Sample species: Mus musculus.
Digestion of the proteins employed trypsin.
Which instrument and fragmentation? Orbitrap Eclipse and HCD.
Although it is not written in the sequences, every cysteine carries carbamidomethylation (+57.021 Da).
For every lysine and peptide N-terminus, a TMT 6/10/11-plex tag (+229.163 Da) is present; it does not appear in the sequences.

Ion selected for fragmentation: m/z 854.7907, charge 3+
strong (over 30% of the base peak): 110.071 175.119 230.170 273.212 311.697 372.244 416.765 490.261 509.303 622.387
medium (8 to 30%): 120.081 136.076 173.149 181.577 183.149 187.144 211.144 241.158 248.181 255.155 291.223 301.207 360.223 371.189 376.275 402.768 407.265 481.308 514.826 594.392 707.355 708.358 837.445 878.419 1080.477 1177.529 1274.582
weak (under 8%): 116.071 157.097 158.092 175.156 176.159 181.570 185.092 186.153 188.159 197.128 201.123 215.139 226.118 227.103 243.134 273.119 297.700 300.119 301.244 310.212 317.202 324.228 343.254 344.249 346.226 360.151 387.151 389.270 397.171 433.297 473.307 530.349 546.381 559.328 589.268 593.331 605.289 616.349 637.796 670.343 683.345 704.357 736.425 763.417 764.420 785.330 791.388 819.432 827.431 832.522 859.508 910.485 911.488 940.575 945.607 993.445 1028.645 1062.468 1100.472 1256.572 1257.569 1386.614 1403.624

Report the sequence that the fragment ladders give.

With m/z 854.7907 and charge 3+, the precursor has a neutral mass of 2561.350 Da.

Series: y; read from: C-terminus; start: water plus a proton (19.018):
y1 175.119: +156.101 = R
y? 490.261: +315.142 = a stretch of undetermined residues
y? 605.289: +115.028 = D
y? 704.357: +99.068 = V
y? 791.388: +87.031 = S
y? 878.419: +87.031 = S
y? 993.445: +115.026 = D
y? 1080.477: +87.032 = S
y? 1177.529: +97.052 = P
y? 1274.582: +97.053 = P
y? 1403.624: +129.042 = E
Difference between MH+ and the last y ion: 1158.73 = a stretch of undetermined residues

Series: b; read from: N-terminus; start: a proton (1.007):
b1 301.207: +300.200 = A with the terminal +229.16
b2 372.244: +71.037 = A
b3 509.303: +137.059 = H
b4 622.387: +113.084 = L/I
b6 832.522: +210.135 = maybe L/I + P; order not shown
b7 945.607: +113.085 = L/I

Between the cleavages of b 945.607 and y 1403.624, by the precursor mass: 214.13 = maybe L/I + T; order not shown

Together the steps give AAHL{210.135}L{214.13}EPPSDSSVD{315.142}R, with each open stretch written as its mass. L stands for leucine or isoleucine, which have the same mass.

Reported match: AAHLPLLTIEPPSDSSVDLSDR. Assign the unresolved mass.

PL accounts for the 210.135 gap (calc. 210.137).
TI accounts for the 214.13 gap (calc. 214.132).
LSD accounts for the 315.142 gap (calc. 315.143).
Total: 2561.354 Da calculated, 2561.350 Da from the precursor.

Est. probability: 99%
Identified fragments: 509.30 (b(3)); 622.39 (b(4)); 230.17 (cleaved tag); 372.24 (b(2)); 175.12 (y(1)); 490.26 (y(4)); 311.70 (b(4)++); 110.07 (immonium H); 273.21 (a(1)); 416.77 (b(6)++); 1274.58 (y(12)); 183.15 (int. LP-CO); 878.42 (y(8)); 360.22 (b(5)++); 211.14 (int. LP); 514.83 (b(8)-H2O++); 481.31 (a(3)); 255.16 (b(3)++); 1177.53 (y(11)); 301.21 (b(1)); 594.39 (a(4)); 1080.48 (y(10)); 187.14 (int. LT-CO); 344.25 (a(2)); 832.52 (b(6)); 324.23 (int. LPL); 1028.65 (b(8)-H2O); 397.17 (int. PPSD); 300.12 (int. PSD); 1257.57 (y(12)-NH3); 637.80 (y(12)++); 993.45 (y(9)); 605.29 (y(5)); 791.39 (y(7)); 215.14 (int. LT); 158.09 (y(1)-NH3); 157.10 (int. PS-CO); 473.31 (b(7)++); 201.12 (int. LS); 589.27 (y(11)++); 1403.62 (y(13)); 387.15 (int. PSDS); 273.12 (y(2)-NH3); 360.15 (y(3)-NH3); 1256.57 (y(12)-H2O); 197.13 (int. LT-H2O); 227.10 (int. EP); 704.36 (y(6)); 1062.47 (y(10)-H2O); 945.61 (b(7)); 185.09 (int. PS); 243.13 (int. IE)
Probably mixed in: SLEGFFIYEEEGSGVPGSNRR, charge 3, m/z 853.76; its peaks: 559.33 (b(3)); 616.35 (b(4)); 763.42 (b(5)); 910.49 (b(6))